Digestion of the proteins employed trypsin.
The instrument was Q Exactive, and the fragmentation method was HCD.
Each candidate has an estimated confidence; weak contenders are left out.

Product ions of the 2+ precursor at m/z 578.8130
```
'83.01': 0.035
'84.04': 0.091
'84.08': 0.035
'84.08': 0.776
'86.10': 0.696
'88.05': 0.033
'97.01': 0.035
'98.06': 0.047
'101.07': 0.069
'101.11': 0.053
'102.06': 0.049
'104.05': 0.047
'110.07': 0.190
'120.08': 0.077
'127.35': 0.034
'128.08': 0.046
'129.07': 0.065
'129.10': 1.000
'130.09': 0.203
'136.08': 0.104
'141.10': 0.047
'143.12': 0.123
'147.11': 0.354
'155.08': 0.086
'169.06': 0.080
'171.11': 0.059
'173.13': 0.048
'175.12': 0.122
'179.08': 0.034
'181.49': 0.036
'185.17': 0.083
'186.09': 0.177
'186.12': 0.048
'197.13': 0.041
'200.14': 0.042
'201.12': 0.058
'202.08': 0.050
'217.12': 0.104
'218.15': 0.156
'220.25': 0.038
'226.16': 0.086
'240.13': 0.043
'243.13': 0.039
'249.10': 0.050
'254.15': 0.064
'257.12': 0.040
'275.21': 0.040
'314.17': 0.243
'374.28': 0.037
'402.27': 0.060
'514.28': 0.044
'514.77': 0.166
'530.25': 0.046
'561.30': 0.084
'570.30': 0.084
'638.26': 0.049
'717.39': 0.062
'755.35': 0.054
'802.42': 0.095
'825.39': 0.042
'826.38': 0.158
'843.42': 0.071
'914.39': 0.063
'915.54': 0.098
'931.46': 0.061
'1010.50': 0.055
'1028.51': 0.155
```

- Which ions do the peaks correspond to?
  129.10: y1-H2O, 84.08: immonium K-NH3, 86.10: immonium L/I, 147.11: y1, 130.09: y1-NH3, 514.77: y10++, 826.38: b8, 218.15: y2, 1028.51: y10, 802.42: y8, 84.04: immonium E-H2O, 226.16: b2, 570.30: precursor-NH3++, 254.15: b5-H2O++, 931.46: y9, 402.27: y4, 201.12: y2-NH3, 1010.50: b10, 755.35: b7, 101.11: a1, 102.06: immonium E

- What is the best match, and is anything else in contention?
  KPEGIDDAIAK
How sure: 99%